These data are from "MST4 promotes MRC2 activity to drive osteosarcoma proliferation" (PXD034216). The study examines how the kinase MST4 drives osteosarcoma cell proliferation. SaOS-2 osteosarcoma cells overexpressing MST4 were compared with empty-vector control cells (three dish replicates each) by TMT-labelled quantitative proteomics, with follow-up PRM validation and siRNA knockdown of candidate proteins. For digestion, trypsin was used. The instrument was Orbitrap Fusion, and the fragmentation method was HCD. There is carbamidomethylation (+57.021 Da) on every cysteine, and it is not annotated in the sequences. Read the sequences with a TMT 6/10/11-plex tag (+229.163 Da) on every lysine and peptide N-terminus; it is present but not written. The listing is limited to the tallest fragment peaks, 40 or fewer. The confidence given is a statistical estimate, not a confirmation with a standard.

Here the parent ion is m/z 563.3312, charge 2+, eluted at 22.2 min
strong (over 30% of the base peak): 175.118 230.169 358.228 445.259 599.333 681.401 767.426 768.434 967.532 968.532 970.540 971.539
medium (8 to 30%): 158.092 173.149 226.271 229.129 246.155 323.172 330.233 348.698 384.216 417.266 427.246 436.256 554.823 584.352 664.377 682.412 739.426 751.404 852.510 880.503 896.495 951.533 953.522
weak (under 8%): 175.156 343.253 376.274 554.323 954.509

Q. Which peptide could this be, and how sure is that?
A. QSPGPALAR
Reliability: secure, 99%

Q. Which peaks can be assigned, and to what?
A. y1-NH3 158.092 | y1 175.118 | y2-NH3 229.129 | whole tag 230.169 | y2 246.155 | int. PGPA 323.172 | a1 330.233 | b1 358.228 | a2 417.266 | b2-H2O 427.246 | int. PGPAL 436.256 | b2 445.259 | parent-H2O++ 554.323 | parent-NH3++ 554.823 | y6 584.352 | b4 599.333 | y7-NH3 664.377 | y7 681.401 | a6 739.426 | y8-NH3 751.404 | b6 767.426 | y8 768.434 | a7 852.510 | b7 880.503

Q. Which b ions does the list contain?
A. b1, b2, b4, b6 and b7.

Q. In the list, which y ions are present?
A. y1, y2, y6, y7 and y8.